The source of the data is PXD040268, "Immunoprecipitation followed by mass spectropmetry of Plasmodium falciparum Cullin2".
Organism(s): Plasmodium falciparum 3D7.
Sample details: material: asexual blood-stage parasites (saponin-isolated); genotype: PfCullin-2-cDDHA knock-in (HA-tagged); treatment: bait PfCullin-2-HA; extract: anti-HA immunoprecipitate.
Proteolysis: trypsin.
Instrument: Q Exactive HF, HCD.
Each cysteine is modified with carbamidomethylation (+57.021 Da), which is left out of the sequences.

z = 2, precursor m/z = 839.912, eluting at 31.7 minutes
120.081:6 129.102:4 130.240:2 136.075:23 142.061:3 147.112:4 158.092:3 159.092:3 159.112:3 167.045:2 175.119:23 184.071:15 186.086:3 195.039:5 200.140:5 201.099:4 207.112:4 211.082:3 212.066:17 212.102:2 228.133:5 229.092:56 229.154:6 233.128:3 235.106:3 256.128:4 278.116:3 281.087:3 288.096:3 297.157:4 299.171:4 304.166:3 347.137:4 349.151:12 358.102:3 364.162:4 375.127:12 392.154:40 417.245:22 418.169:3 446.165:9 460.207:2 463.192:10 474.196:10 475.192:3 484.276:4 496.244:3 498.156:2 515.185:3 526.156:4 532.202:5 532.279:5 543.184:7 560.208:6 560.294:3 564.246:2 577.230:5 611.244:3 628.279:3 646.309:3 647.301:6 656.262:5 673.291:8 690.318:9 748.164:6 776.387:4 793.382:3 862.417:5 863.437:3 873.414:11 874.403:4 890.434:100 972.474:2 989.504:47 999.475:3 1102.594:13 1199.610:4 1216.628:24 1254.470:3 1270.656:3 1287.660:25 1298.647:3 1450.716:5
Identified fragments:
- 890.434: y7
- 229.092: b2
- 989.504: y8
- 392.154: b3
- 1287.660: y11
- 1216.628: y10
- 175.119: y1
- 136.075: immonium Y
- 417.245: y3
- 212.066: b2-NH3
- 1102.594: y9
- 349.151: internal NYA
- 375.127: b3-NH3
- 873.414: y7-NH3
- 463.192: b4
- 474.196: internal PFND
- 690.318: b6
- 446.165: b4-NH3
- 673.291: b6-NH3
- 560.208: b5-NH3
- 120.081: immonium F
- 577.230: b5
- 532.279: y4
- 228.133: internal NI
- 1450.716: y12
- 200.140: internal NI-CO
- 201.099: a2
- 299.171: internal ANI
- 364.162: a3
- 1199.610: y10-NH3
- 207.112: internal YA-CO
- 793.382: y6
- 235.106: internal YA
- 158.092: y1-NH3
- 211.082: b2-H2O
- 646.309: y5
- 186.086: internal AN
- 1270.656: y11-NH3
- 972.474: y8-NH3
Rank 1: NNYANIVPFNDIER
Estimated probability: 99%
Modified residues: none; Theoretical neutral mass: 1677.8111 Da; Source protein: Ubiquitin-like protein, putative (PF3D7_0922100, Q8I2T2); Protein's organism: Plasmodium falciparum; Precursor neutral mass: 1677.809 Da; Order taken from the database: I12-E13